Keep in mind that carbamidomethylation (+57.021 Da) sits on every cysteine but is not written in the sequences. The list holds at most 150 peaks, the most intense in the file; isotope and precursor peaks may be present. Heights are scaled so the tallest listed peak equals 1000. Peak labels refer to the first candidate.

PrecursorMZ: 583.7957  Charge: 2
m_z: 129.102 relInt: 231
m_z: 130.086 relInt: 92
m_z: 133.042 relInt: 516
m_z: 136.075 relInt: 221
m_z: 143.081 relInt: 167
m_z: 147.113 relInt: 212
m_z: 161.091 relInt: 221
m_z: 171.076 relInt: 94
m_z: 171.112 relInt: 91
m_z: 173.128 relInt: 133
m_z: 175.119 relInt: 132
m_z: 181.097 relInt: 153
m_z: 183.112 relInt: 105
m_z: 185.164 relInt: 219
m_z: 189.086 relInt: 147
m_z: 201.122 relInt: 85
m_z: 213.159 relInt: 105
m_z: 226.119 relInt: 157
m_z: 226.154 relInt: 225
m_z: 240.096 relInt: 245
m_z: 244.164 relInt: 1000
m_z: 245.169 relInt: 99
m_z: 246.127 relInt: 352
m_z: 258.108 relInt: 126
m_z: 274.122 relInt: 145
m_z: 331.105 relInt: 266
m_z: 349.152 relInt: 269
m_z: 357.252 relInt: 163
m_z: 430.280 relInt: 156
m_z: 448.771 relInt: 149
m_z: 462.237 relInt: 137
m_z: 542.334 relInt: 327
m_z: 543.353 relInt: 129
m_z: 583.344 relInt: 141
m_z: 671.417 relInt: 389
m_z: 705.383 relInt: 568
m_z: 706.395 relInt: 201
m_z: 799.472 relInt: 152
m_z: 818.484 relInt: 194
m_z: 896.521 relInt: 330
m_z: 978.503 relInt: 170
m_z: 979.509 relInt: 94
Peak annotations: 244.164 -> y2; 705.383 -> y6; 133.042 -> imm C(cam); 246.127 -> internal CL-28; 542.334 -> y5; 349.152 -> internal YGQ; 331.105 -> b3-18; 129.102 -> y1-18; 226.154 -> y2-18; 161.091 -> a2; 136.075 -> imm Y; 147.113 -> y1; 818.484 -> y7; 978.503 -> y8; 357.252 -> y3; 189.086 -> b2; 274.122 -> internal CL; 462.237 -> internal LYGQ; 245.169 -> y2 isotope; 979.509 -> y8 isotope; 171.076 -> b2-18; 130.086 -> y1-17
Peptide: STCLYGQLPK
Confidence: 99%
Competing matches: none in contention
Mods: only the fixed ones
Elemental formula: C51H83N13O16S
Monoisotopic mass: 1165.5801 Da
Precursor mass error: -2.8 ppm
Share of listed intensity explained: 63%
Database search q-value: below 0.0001
Measured neutral mass: 1165.577 Da

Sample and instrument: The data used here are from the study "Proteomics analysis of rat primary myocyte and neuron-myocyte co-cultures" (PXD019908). Material from Rattus norvegicus was analysed. The digesting enzyme was trypsin. The instrument in this experiment was Q Exactive.